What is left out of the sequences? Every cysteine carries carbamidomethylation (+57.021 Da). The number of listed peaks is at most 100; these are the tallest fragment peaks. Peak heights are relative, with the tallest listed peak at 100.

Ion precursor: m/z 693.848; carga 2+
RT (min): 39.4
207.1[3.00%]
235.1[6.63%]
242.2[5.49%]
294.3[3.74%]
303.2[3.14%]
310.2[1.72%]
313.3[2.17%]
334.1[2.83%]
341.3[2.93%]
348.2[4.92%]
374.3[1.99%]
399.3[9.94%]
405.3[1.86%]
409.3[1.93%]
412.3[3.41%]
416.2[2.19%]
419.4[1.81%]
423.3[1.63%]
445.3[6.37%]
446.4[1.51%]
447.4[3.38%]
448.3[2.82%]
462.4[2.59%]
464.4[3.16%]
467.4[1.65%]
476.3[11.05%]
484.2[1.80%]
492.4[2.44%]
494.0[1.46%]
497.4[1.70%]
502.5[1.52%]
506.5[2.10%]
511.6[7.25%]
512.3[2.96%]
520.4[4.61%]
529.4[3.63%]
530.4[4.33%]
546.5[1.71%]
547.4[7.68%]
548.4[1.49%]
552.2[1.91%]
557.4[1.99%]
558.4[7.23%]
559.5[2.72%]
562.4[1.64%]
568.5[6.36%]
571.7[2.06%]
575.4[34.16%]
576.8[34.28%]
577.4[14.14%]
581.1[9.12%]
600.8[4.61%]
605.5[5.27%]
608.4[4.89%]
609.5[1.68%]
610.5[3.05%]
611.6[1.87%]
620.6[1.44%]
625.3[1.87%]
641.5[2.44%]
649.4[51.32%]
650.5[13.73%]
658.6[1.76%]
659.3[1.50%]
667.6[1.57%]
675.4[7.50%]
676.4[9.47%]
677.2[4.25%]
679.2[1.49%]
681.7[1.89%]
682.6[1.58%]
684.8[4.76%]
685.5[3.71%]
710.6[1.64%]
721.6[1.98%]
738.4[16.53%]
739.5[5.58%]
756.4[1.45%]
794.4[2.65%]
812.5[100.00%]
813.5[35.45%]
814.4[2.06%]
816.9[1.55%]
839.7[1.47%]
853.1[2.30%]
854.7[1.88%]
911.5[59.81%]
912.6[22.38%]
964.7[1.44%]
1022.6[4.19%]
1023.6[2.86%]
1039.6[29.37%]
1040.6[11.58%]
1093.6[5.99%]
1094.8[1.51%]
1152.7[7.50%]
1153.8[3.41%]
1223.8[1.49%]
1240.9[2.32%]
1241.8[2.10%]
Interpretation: YALQVYPEEFK [99%]
Formula: C67H95N13O19
Theoretical neutral mass: 1385.6867 Da
Intensity explained: 69%
Bond coverage: 6 of 10
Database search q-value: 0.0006
Protein: Uncharacterized lipoprotein YcdA (ycdA, O34538)
Protein positions: 302-312
Precursor neutral mass: 1385.681 Da
Assigned peaks: 235.1: b2, 294.3: y2, 348.2: b3, 476.3: b4, 520.4: y8^2, 547.4: a5, 558.4: b5-NH3, 559.5: b5-NH3 isotope, 575.4: b5, 576.8: y9^2, 649.4: y5, 650.5: y5 isotope, 738.4: b6, 739.5: b6 isotope, 794.4: y6-H2O, 812.5: y6, 813.5: y6 isotope, 911.5: y7, 912.6: y7 isotope, 1022.6: y8-NH3, 1023.6: y8-NH3 isotope, 1039.6: y8, 1040.6: y8 isotope, 1093.6: b9, 1094.8: b9 isotope, 1152.7: y9, 1153.8: y9 isotope

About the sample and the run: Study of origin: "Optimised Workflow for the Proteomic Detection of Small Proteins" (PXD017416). Organism of origin: Bacillus subtilis subsp. subtilis str. 168. Conditions of this sample: strain: 168 trp+; material: cells (intracellular proteins); extract: Lys-C digest; method: LTQ Orbitrap Elite, CID. Fragmentation = CID. Fragment masses are of low resolution, good to about 0.5 m/z.